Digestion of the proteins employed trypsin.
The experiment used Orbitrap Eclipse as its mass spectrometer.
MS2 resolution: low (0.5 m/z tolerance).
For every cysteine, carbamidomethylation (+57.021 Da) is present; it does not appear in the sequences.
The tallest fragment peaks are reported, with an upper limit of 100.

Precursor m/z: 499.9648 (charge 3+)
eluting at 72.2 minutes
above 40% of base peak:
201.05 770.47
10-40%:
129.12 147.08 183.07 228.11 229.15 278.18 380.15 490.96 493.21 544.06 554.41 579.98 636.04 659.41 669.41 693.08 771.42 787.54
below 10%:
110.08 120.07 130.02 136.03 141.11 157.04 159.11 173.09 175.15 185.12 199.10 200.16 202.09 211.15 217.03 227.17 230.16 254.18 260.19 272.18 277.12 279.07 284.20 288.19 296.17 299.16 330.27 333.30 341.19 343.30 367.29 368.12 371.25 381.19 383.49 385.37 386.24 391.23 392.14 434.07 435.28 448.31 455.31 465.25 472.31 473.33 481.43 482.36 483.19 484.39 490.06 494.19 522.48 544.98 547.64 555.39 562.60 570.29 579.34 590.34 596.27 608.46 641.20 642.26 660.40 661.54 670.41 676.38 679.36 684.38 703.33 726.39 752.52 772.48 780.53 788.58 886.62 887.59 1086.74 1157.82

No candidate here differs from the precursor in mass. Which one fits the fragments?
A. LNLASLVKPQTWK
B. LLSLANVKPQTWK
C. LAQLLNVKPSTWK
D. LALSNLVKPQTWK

A = LNLASLVKPQTWK.

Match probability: 99%
Annotated peaks: y1 at 147.08 | y2 at 333.30 | y5 at 659.41 | y6 at 787.54 | y7 at 886.62 | y9 at 1086.74 | y9 2+ at 544.06 | y10 at 1157.82 | y10 2+ at 579.34 | y11 2+ at 636.04 | y12 2+ at 693.08 | b2 at 228.11 | b3 at 341.19 | y1-H2O at 129.12 | y6-NH3 at 770.47 | b5-NH3 at 482.36 | a2 at 200.16 | W immonium at 159.11 | b5-NH3 13C at 483.19 | y5 13C at 660.40 | y6-NH3 13C at 771.42 | y6 13C at 788.58 | y7 13C at 887.59